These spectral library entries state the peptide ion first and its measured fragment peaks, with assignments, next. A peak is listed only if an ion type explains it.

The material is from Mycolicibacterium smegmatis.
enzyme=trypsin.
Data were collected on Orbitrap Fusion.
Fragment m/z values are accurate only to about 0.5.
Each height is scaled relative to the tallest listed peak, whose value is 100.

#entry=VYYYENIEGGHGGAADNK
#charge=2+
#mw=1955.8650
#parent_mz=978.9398
> 129.2 | 17 (y1-H2O)
> 136.1 | 100 (immonium Y)
> 147.1 | 14 (y1)
> 235.1 | 74 (a2)
> 261.2 | 43 (y2)
> 263.2 | 77 (b2)
> 426.2 | 34 (b3)
> 575.2 | 12 (y6)
> 632.3 | 33 (y7)
> 633.2 | 11 (y7 isotope)
> 752.3 | 12 (y8-NH3)
> 766.3 | 10 (y15++)
> 769.4 | 20 (y8)
> 770.5 | 11 (y8 isotope)
> 826.3 | 11 (y9)
> 883.5 | 33 (y10)
> 884.4 | 17 (y10 isotope)
> 994.4 | 14 (y11-H2O)
> 1012.5 | 26 (y11)
> 1013.5 | 17 (y11 isotope)
Chance of being right: 99%

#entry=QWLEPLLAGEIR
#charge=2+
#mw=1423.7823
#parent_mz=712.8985
> 175.1 | 8 (y1)
> 270.1 | 3 (y2-H2O)
> 288.2 | 9 (y2)
> 298.1 | 7 (b2-NH3)
> 411.2 | 15 (b3-NH3)
> 434.9 | 13 (y8++)
> 474.3 | 16 (y4)
> 475.4 | 2 (y4 isotope)
> 540.3 | 5 (b4-NH3)
> 545.3 | 26 (y5)
> 546.4 | 4 (y5 isotope)
> 637.3 | 2 (b5-NH3)
> 658.4 | 21 (y6)
> 771.4 | 5 (y7)
> 851.5 | 3 (y8-NH3)
> 868.5 | 100 (y8)
> 869.5 | 26 (y8 isotope)
> 979.6 | 3 (y9-H2O)
> 997.5 | 9 (y9)
Chance of being right: 99%

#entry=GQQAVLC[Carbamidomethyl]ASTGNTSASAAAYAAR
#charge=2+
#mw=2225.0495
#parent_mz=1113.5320
> 175.2 | 100 (y1)
> 186.1 | 31 (b2)
> 299.2 | 36 (y3-H2O)
> 314.2 | 77 (b3)
> 368.2 | 56 (b4-NH3)
> 385.2 | 88 (b4)
> 386.2 | 32 (b4 isotope)
> 456.3 | 37 (a5)
> 467.2 | 31 (b5-NH3)
> 480.3 | 52 (y4)
> 484.3 | 83 (b5)
> 551.3 | 39 (y5)
> 622.3 | 37 (y6)
> 780.4 | 54 (y8)
> 851.4 | 33 (y9)
> 938.6 | 36 (y10)
> 1104.9 | 57 (prec-H2O++)
> 1210.6 | 49 (y13)
> 1311.7 | 34 (y14)
> 1312.7 | 30 (y14 isotope)
> 1398.7 | 50 (y15)
Chance of being right: 99%

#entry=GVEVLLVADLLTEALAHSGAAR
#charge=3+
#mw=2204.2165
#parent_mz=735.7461
> 129.1 | 76 (a2)
> 157.0 | 69 (b2)
> 159.1 | 28 (y3++)
> 229.2 | 32 (y2-NH3)
> 286.1 | 100 (b3)
> 357.1 | 16 (y4-NH3)
> 385.2 | 29 (b4)
> 461.4 | 34 (y5)
> 498.2 | 29 (b5)
> 542.5 | 18 (y11++)
> 598.6 | 46 (y12++)
> 669.3 | 32 (y7)
> 748.5 | 19 (y15++)
> 782.4 | 33 (y8)
> 798.1 | 20 (y16++)
> 853.5 | 32 (y9)
> 982.5 | 35 (y10)
> 983.5 | 21 (y10 isotope)
> 1083.5 | 71 (y11)
> 1084.5 | 39 (y11 isotope)
> 1196.6 | 35 (y12)
> 1197.6 | 20 (y12 isotope)
Chance of being right: 99%